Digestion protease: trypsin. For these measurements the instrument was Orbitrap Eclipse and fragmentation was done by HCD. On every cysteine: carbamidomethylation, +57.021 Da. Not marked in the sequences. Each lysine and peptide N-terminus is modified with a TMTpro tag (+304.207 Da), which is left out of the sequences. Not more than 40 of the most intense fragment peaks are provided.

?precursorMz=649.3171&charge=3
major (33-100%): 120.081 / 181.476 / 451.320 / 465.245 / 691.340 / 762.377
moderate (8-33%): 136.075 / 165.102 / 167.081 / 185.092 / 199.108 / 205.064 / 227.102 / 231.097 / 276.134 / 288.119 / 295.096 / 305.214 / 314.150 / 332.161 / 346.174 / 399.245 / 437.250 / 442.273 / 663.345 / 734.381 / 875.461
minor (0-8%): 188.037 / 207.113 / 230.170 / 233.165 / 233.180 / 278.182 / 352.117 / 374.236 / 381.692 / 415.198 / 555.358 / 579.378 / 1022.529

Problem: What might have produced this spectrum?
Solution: CPEALFQPSFLGM[Oxidation]E (prob. 99%)

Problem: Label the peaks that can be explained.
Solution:
immonium F: 120.081
internal PS-H2O: 167.081
internal PS: 185.092
internal PE-CO: 199.108
internal GM[Oxidation]: 205.064
internal PE: 227.102
y(2)-CH4SO+: 231.097
internal FQ: 276.134
y(3)-CH4SO+: 288.119
y(2)+: 295.096
cleaved tag: 305.214
internal PSF-H2O: 314.150
internal PSF: 332.161
y(3)+: 352.117
a(1)+: 437.250
b(1)+: 465.245
a(3)+: 663.345
b(3)+: 691.340
a(4)+: 734.381
b(4)+: 762.377
b(5)+: 875.461
b(6)+: 1022.529